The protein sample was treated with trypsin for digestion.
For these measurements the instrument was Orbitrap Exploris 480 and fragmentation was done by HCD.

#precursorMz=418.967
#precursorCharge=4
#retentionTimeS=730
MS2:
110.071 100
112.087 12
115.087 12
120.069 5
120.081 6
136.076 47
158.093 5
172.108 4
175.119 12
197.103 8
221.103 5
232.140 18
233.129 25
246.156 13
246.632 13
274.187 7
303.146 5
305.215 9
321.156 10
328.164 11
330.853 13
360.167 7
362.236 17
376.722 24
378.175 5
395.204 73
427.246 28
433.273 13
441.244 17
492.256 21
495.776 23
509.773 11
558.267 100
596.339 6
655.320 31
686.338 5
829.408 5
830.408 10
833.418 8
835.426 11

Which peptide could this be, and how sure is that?
(+304.21)-GAYREHPYGRY (0.99)

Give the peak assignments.
110.07: immonium H, 558.27: y4, 395.20: y3, 136.08: immonium Y, 655.32: y5, 376.72: b4^2+, 441.24: b5^2+, 362.24: b1, 433.27: b2, 112.09: immonium R-NH3, 328.16: y5^2+, 509.77: b6^2+, 321.16: y2-NH3, 305.22: whole tag, 596.34: b3, 378.18: y3-NH3